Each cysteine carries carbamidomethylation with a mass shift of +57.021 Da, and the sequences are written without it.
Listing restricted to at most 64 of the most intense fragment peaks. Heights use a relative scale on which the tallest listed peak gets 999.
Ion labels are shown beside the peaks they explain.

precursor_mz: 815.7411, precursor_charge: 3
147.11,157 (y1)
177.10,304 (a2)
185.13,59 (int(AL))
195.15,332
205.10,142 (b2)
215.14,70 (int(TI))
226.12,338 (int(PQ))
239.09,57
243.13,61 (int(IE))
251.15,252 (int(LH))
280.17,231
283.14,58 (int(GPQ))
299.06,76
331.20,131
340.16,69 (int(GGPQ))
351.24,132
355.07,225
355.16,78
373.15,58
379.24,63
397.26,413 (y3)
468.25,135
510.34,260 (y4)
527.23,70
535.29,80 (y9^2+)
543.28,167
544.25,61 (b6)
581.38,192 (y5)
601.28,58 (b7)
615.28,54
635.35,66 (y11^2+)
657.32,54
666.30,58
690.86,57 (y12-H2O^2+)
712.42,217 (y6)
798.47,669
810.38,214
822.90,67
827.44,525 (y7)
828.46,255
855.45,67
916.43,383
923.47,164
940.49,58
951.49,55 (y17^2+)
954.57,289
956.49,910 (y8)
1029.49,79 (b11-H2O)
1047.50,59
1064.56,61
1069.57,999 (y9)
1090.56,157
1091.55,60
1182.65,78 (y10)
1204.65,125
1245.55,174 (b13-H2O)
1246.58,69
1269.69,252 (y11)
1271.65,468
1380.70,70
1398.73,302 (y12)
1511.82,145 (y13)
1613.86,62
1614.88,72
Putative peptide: GFGGPQGTMTIESIIEDMALHLK
Assignment confidence: secure
Modifications: none | Elemental formula: C107H173N27O34S2 | Precursor mass error: -2.7 ppm | Matched intensity: 55% | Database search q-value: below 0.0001 | Observed mass: 2444.201 Da

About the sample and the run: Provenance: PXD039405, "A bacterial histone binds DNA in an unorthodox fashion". Recorded for this sample: organism: Bdellovibrio bacteriovorus; material: cells; extract: whole cell extract; method: Q Exactive, HCD, 120 min gradient. For digestion, trypsin was used. Precursors were fragmented using HCD.